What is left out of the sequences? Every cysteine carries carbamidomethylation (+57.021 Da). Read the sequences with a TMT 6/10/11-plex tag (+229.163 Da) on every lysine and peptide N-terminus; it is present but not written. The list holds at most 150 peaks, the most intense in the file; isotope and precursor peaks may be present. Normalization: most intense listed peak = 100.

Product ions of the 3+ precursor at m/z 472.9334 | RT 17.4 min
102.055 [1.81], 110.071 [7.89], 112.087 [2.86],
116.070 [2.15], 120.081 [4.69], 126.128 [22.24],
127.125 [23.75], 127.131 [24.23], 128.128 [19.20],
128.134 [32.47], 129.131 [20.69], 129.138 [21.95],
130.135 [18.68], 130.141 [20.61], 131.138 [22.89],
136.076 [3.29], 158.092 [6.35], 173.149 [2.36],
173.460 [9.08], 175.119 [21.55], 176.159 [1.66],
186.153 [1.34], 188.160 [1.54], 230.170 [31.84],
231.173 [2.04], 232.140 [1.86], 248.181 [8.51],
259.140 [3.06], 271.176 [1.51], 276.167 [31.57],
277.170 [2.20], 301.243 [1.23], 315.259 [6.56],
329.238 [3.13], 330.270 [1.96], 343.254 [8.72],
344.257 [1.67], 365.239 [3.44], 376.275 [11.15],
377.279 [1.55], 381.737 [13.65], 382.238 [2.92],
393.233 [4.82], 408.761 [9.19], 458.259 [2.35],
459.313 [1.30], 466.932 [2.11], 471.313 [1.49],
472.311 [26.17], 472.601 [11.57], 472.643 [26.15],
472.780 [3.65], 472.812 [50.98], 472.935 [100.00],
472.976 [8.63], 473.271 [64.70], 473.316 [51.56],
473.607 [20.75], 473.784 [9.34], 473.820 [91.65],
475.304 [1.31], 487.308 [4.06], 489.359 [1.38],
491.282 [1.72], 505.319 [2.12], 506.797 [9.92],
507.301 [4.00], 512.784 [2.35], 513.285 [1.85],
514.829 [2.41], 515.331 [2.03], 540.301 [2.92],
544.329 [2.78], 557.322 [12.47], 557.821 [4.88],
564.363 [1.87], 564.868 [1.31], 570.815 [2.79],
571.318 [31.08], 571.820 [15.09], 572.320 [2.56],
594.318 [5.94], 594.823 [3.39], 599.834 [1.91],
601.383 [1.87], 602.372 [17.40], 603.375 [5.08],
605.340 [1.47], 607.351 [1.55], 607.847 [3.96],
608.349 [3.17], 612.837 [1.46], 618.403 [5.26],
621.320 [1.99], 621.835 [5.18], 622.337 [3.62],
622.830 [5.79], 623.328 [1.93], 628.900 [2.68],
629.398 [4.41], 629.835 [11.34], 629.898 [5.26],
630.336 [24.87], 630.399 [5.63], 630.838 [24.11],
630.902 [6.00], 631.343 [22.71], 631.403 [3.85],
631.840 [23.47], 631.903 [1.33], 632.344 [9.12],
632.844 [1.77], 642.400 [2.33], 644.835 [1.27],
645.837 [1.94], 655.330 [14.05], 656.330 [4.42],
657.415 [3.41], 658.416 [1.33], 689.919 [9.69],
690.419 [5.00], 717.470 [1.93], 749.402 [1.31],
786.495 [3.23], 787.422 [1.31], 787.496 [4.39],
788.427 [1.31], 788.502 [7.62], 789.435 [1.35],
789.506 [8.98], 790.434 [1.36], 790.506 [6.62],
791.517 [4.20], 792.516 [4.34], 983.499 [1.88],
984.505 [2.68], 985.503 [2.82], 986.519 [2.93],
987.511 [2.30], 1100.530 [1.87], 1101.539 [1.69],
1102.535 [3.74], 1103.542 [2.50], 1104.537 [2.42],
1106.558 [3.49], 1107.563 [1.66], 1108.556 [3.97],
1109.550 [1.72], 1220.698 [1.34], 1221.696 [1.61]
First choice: YFDKETR, 0.99
Calculated monoisotopic mass: 1415.7815 Da; Share of listed intensity explained: 47%; Bond coverage: 6 of 6; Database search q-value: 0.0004; From protein: Cilia- and flagella-associated protein 74 (CFAP74, Q9C0B2); Protein positions: 882-888; Species: Homo sapiens; Stretches of unproven order: none
Annotated peaks:
immonium E 102.055
immonium R-NH3 112.087
immonium F 120.081
reporter 126.128
reporter 127.125
reporter 127.131
reporter 128.128
reporter 128.134
reporter 129.131
reporter 129.138
reporter 130.135
reporter 130.141
reporter 131.138
immonium Y 136.076
y1-NH3 158.092
y1 175.119
cleaved tag 230.170
cleaved tag M+1 231.173
y2-NH3 259.140
y2 276.167
y2 M+1 277.170
a1 365.239
y4^2 381.737
y4^2 M+1 382.238
b1 393.233
precursor-H2O^3 466.932
precursor^3 472.935
precursor^3 M+1 473.271
precursor^3 M+2 473.607
b4^2 506.797
b4^2 M+1 507.301
y6^2 512.784
y6^2 M+1 513.285
b2 540.301
b5^2 571.318
b5^2 M+1 571.820
b5^2 M+2 572.320
b6-H2O^2 612.837
b3 655.330
b3 M+1 656.330
int(FDKE) 749.402

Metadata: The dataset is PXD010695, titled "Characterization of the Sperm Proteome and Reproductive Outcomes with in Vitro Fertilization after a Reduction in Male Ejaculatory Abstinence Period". Origin (species): Homo sapiens. Conditions of this sample: material: sperm from semen; clinical group: normal. Enzyme: trypsin. Instrument: Orbitrap Fusion, HCD.